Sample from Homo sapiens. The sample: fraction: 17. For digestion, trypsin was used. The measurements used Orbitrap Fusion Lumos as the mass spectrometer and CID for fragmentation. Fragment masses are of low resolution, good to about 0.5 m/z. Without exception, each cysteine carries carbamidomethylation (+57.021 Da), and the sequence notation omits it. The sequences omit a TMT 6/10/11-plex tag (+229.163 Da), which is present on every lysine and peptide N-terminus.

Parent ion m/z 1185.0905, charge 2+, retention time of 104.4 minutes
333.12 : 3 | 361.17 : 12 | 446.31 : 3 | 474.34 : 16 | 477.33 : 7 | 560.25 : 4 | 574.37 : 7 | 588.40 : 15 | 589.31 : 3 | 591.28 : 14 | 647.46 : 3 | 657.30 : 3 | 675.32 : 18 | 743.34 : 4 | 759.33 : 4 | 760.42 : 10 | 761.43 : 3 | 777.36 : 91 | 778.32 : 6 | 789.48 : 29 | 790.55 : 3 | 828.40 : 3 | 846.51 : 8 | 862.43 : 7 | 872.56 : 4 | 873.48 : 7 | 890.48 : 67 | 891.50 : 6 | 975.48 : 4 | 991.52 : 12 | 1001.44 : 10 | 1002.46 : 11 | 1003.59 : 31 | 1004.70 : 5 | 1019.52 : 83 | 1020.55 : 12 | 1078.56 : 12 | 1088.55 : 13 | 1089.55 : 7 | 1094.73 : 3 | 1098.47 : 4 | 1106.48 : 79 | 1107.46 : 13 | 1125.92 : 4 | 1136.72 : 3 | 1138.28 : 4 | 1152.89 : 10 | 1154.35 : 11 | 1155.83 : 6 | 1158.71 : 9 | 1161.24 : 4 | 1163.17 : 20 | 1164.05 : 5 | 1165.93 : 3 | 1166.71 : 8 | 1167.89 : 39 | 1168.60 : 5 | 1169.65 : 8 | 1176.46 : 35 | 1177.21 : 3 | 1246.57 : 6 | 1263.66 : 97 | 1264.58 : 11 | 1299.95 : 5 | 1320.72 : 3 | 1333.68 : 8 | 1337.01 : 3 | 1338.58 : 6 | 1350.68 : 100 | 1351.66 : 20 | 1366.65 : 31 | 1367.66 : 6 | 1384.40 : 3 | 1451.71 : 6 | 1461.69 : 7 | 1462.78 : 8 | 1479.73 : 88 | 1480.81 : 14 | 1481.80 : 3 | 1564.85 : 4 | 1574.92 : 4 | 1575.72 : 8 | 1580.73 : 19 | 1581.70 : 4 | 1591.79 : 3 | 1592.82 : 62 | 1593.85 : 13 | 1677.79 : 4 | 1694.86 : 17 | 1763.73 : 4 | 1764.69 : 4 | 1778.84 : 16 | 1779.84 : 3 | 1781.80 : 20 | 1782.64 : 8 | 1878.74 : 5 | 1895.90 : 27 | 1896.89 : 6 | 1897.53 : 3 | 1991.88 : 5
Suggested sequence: MLNSNTESPYLIWNNSTR 99%
Mods: only the fixed ones | Calculated mass: 2368.1684 Da | Matched intensity: 83% | Cleavages seen: 13 of 17 | Measured neutral mass: 2368.166 Da | Order not fixed by the main ion series: N15-R18
Annotation: 1350.68 -> y11; 1263.66 -> y10; 777.36 -> y6; 1479.73 -> y12; 1019.52 -> b7; 1106.48 -> b8; 890.48 -> y7 or b6; 1592.82 -> b12; 1176.46 -> precursor-H2O^2; 1003.59 -> y8; 1366.65 -> b10; 789.48 -> b5; 1895.90 -> y16; 1781.80 -> y15; 1351.66 -> y11 M+1; 1580.73 -> y13; 675.32 -> b4; 1694.86 -> y14; 474.34 -> b2; 1778.84 -> b13; 588.40 -> b3; 591.28 -> y5; 1480.81 -> y12 M+1; 1593.85 -> b12 M+1; 1088.55 -> b8-H2O; 1107.46 -> b8 M+1; 1020.55 -> b7 M+1; 361.17 -> b1; 991.52 -> a7; 1078.56 -> a8; 1002.46 -> b7-NH3; 1264.58 -> y10 M+1; 1001.44 -> b7-H2O; 760.42 -> y6-NH3; 1575.72 -> b12-NH3; 1782.64 -> y15 M+1; 1333.68 -> y11-NH3; 1166.71 -> y9; 862.43 -> a6; 477.33 -> y4; 1246.57 -> y10-NH3; 1896.89 -> y16 M+1; 1451.71 -> a11; 778.32 -> y6 M+1; 1367.66 -> b10 M+1; 1991.88 -> y17-NH3; 1004.70 -> y8 M+1; 1574.92 -> b12-H2O; 1677.79 -> y14-NH3; 1564.85 -> a12; 759.33 -> y6-H2O; 1581.70 -> y13 M+1; 647.46 -> a4; 657.30 -> b4-H2O; 446.31 -> a2; 333.12 -> a1; 1779.84 -> b13 M+1; 589.31 -> b3 M+1; 790.55 -> b5 M+1